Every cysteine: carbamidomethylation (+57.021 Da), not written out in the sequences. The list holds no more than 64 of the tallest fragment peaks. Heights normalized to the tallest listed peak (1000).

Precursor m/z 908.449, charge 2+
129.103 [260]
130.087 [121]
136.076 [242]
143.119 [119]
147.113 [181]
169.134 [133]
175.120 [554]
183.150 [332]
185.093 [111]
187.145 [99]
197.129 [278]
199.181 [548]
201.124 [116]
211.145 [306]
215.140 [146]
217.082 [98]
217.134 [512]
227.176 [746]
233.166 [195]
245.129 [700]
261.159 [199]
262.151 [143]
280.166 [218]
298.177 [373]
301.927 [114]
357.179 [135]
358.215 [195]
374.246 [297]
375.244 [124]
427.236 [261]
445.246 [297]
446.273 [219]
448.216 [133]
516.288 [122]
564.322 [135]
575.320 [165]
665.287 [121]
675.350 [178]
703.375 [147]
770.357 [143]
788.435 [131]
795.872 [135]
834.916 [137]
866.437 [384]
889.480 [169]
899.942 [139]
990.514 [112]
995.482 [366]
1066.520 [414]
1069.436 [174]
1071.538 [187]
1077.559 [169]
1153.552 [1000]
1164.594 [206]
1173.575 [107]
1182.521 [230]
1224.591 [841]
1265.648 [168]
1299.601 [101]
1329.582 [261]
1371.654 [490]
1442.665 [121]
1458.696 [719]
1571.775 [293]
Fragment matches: 175.12 is y(1); 262.15 is y(2); 446.27 is y(4); 575.32 is y(5); 703.38 is y(6); 866.44 is y(7); 995.48 is y(8); 1066.52 is y(9); 1153.55 is y(10); 1224.59 is y(11); 1371.65 is y(12); 1458.70 is y(13); 1571.78 is y(14); 834.92 is y(15)++; 245.13 is b(2); 358.22 is b(3); 445.25 is b(4); 427.24 is b(4)-H2O; 217.13 is a(2); 899.94 is parent-NH3++; 183.15 is internal PL-CO; 201.12 is internal LS; 211.15 is internal PL; 280.17 is internal PLS-H2O; 298.18 is internal PLS; 136.08 is imm Y
Peptide call: FPLSFASAEYQEALSR
Conf.: confident
Chemical formula: C83H122N20O26; Calculated monoisotopic mass: 1814.8839 Da; Intensity explained: 58%; Cleavages seen: 14 of 15; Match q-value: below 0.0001; Protein: N-acetylgalactosamine-6-sulfatase (GALNS, P34059); Location: 452-467; Protein's organism: Homo sapiens; Measured neutral mass: 1814.883 Da; Order not shown by the fragments: A13-L14

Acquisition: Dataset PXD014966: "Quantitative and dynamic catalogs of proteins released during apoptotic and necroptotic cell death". This one is from Homo sapiens. The sample: time: 7 h; method: label-free. The proteins were cleaved with trypsin. Fragmentation = HCD.